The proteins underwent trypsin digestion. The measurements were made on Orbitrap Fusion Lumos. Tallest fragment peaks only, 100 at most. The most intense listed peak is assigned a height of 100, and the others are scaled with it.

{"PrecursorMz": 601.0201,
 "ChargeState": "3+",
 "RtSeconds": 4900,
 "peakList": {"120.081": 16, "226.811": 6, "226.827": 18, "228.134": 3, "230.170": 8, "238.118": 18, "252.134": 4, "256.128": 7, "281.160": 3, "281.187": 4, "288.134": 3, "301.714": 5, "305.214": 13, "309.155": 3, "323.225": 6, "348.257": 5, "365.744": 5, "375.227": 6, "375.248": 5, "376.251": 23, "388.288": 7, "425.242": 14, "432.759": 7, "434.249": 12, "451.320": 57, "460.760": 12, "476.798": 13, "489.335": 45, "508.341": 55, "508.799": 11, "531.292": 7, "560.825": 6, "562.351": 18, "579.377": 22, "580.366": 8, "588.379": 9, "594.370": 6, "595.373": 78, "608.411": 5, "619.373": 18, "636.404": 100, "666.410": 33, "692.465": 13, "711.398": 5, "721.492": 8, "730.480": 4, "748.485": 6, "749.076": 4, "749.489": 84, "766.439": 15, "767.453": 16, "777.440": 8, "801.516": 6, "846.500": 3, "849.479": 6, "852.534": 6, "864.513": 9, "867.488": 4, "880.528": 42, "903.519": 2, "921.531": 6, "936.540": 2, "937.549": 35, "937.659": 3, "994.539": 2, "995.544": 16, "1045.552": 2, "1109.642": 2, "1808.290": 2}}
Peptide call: [+304.2071]-AIFLMGPTASGK[+304.2071]
Confidence in the match: confident, 99%
Formula: C70[13C]14H139N15[15N]4O21S | Monoisotopic mass: 1800.0465 Da | Error: -4.4 ppm | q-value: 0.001 | Neutral mass: 1800.038 Da
Labelled peaks: 451.320 = y_1 +K[+304.2071], 508.341 = y_2 +G, 595.373 = y_3 +S, 666.410 = y_4 +A, 767.453 = y_5 +T, 864.513 = y_6 +P, 432.759 = y_6(2+), 921.531 = y_7 +G, 376.251 = b_1 +[+304.2071]-A, 489.335 = b_2 +I, 636.404 = b_3 +F, 749.489 = b_4 +L, 880.528 = b_5 +M, 937.549 = b_6 +G, 375.227 = y_5-H2O(2+), 846.500 = y_6-H2O, 903.519 = y_7-H2O, 348.257 = a_1, 608.411 = a_3, 721.492 = a_4, 852.534 = a_5, 238.118 = internal GPT-H2O, 256.128 = internal GPT, 120.081 = F immonium, 305.214 = intact tag